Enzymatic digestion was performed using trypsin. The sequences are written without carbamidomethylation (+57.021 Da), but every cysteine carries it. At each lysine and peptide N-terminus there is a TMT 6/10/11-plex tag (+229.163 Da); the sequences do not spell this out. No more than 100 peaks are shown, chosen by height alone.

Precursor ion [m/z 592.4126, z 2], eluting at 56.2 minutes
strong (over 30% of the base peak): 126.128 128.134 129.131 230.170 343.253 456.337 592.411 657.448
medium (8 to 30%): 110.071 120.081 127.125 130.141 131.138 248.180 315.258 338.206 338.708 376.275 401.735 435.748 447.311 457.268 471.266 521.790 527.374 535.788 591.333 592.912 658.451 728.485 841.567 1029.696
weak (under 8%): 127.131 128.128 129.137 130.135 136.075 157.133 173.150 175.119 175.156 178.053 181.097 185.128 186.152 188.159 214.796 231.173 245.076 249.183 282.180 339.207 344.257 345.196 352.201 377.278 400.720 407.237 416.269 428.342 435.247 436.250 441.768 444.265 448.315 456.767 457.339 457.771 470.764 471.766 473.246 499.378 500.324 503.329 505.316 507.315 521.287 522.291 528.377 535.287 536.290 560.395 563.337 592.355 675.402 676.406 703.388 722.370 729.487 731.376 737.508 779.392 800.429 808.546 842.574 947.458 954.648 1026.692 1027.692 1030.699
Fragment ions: reporter ion at 126.13; reporter ion at 127.13; reporter ion at 127.13; reporter ion at 128.13; reporter ion at 128.13; reporter ion at 129.13; reporter ion at 129.14; reporter ion at 130.14; reporter ion at 130.14; reporter ion at 131.14; whole tag at 230.17; whole tag M+1 at 231.17; LAP internal at 282.18; a1 at 315.26; b1 at 343.25; b1 M+1 at 344.26; y1 at 376.28; y1 M+1 at 377.28; a2 at 428.34; y2 at 447.31; y2 M+1 at 448.32; b2 at 456.34; b2 M+1 at 457.34; a3 at 499.38; b3 at 527.37; b3 M+1 at 528.38; y3 at 560.40; precursor 2+ at 592.41; precursor 2+ M+1 at 592.91; y4 at 657.45; y4 M+1 at 658.45; y5 at 728.49; y5 M+1 at 729.49; b5 at 737.51; b6 at 808.55; y6 at 841.57; y6 M+1 at 842.57
Top hit: LLAPLAK
Confidence: 99%
Close rivals: none
Theoretical neutral mass: 1182.8106 Da
Error: +0.1 ppm
Intensity explained: 67%
Bond coverage: 6 of 6
Order not shown by the fragments: none